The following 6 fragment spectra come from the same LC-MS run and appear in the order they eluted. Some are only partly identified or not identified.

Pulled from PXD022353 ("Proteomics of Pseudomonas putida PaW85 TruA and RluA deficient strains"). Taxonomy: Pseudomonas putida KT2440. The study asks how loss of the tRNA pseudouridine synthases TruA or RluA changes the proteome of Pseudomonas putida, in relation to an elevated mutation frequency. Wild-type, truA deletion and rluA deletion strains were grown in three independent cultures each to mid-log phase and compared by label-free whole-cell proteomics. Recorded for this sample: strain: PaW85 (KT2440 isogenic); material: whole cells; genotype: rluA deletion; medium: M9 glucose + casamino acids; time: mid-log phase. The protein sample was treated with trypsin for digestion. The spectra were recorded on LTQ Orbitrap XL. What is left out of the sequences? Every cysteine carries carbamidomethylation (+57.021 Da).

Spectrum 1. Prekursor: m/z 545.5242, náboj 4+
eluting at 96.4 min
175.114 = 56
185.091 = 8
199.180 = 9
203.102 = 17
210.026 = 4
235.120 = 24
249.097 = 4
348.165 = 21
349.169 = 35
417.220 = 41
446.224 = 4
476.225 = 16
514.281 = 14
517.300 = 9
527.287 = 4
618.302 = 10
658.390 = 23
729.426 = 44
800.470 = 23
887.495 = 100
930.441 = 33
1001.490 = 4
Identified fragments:
199.180 a_2
476.225 y_3
618.302 y_10^2
930.441 y_7
1001.490 y_8
Proposed peptide: LLDHTTVYPHAPKNDWDR isolated at M+1, 0.60; alternatively something unlisted, 0.40

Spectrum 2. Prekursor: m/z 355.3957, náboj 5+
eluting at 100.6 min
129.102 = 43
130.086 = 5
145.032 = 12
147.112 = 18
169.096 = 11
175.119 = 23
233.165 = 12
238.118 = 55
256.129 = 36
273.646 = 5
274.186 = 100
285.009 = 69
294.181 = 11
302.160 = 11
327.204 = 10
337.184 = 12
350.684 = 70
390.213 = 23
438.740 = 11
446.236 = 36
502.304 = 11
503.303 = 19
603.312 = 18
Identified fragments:
175.119 y_1
233.165 a_2
273.646 y_4^2
294.181 internal PPV
302.160 y_5^2
350.684 y_6^2
390.213 b_6^2
438.740 b_7^2
603.312 y_5
Proposed peptide: LFQSFRPPVPGPHHR isolated at M+1, 0.90

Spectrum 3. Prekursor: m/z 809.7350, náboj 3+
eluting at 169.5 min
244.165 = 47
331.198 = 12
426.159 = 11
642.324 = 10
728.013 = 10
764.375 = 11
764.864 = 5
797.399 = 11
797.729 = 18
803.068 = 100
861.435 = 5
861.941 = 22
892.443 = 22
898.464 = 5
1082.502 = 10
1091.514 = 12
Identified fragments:
244.165 y_2
331.198 y_3
642.324 y_6
764.375 y_14^2
803.068 precursor-H2O^3
892.443 b_15^2
898.464 b_7
1082.502 b_19-H2O^2
1091.514 b_19^2
Proposed peptide: QRELLEELRDSLEGDSSHSPK isolated at M+2, 0.60; alternatively something unlisted, 0.40

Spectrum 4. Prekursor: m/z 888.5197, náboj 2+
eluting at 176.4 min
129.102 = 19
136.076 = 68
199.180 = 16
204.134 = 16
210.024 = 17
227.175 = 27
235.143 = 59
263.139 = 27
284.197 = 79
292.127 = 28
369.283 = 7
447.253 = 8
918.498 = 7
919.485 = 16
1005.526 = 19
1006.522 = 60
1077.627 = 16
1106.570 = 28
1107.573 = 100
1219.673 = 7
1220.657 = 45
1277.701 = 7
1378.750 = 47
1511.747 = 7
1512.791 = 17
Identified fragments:
129.102 y_1-H2O
136.076 imm Y
199.180 a_2
204.134 y_2
227.175 b_2
284.197 b_3
1077.627 y_10
1277.701 y_12
1378.750 y_13
Proposed peptide: ILGITAEAEIGKIYVGK isolated at M+1, 0.90

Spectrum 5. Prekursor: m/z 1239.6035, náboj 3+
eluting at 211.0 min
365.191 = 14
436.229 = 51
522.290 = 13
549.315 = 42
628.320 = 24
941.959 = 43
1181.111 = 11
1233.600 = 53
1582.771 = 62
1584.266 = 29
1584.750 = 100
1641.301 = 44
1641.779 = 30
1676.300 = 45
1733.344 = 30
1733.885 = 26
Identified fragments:
365.191 b_3
436.229 b_4
522.290 y_4
549.315 b_5
628.320 y_10^2
941.959 y_16^2
1233.600 precursor-H2O^3
1584.750 y_29^2
1641.301 y_30^2
1733.344 y_32^2
Proposed peptide: HNLALGGSVEN[Deamidated]AIVVDEDGVLNEDGLRYEDEFVK, 0.35; alternatively HNLALGGSVENAIVVDEDGVLNEDGLRYEDEFVK isolated at M+1, 0.10; alternatively something unlisted, 0.55
Either deamidation, or the instrument picked a heavier isotope.

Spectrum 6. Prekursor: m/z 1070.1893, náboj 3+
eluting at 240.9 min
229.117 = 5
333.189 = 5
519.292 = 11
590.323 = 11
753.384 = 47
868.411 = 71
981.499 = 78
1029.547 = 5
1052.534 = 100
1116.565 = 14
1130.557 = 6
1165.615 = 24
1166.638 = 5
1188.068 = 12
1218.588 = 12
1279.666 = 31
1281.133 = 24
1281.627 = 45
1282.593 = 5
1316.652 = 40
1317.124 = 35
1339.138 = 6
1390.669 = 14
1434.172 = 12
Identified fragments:
229.117 b_2
333.189 y_3
519.292 y_5
590.323 y_6
753.384 y_7
868.411 y_8
981.499 y_9
1052.534 y_10
1165.615 y_11
1279.666 y_12
1281.627 y_24^2
1316.652 b_11
1317.124 y_25^2
1390.669 y_26^2
1434.172 y_27^2
Proposed peptide: LDLSFAWDN[Deamidated]RPAAAGDDLNLALDYASVSAR, 0.20; alternatively LDLSFAWDNRPAAAGDDLN[Deamidated]LALDYASVSAR, 0.05; alternatively LDLSFAWDNRPAAAGDDLNLALDYASVSAR isolated at M+1, 0.05; alternatively something unlisted, 0.70